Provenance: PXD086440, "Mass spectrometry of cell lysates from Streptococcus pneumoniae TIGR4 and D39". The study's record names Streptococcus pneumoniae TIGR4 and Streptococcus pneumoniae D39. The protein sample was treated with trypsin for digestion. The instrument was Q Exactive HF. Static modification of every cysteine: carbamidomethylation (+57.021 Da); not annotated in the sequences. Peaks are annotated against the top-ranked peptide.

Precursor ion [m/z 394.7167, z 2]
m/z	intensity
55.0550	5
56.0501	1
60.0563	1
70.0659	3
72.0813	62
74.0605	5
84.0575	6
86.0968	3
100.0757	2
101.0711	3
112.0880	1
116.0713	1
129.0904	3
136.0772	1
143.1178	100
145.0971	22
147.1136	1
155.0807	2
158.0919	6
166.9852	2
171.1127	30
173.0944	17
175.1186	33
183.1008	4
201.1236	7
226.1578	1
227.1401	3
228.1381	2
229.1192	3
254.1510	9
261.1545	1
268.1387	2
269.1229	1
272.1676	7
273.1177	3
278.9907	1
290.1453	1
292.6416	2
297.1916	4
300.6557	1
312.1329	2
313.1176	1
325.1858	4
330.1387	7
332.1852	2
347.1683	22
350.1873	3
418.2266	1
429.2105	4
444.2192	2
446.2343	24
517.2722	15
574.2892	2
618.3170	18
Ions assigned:
- 143.1178: a2
- 72.0813: imm(V)
- 175.1186: y1
- 171.1127: b2
- 446.2343: y4
- 347.1683: y3
- 618.3170: y6
- 517.2722: y5
- 254.1510: b3-H2O
- 330.1387: y3-NH3
- 201.1236: internal VT
- 158.0919: y1-NH3
- 74.0605: imm(T)
- 325.1858: b4-H2O
- 429.2105: y4-NH3
- 273.1177: y2-NH3
- 112.0880: imm(R-NH3)
- 290.1453: y2
- 300.6557: y6-H2O++
Likeliest peptide: AVTAVGDR (confidence 0.99)
PTMs: none
Molecular formula: C32H57N11O12
Error: +0.0 ppm
Explained intensity: 76%
Bonds covered: 6 of 7
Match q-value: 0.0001
Species: Streptococcus pneumoniae
Neutral mass: 787.419 Da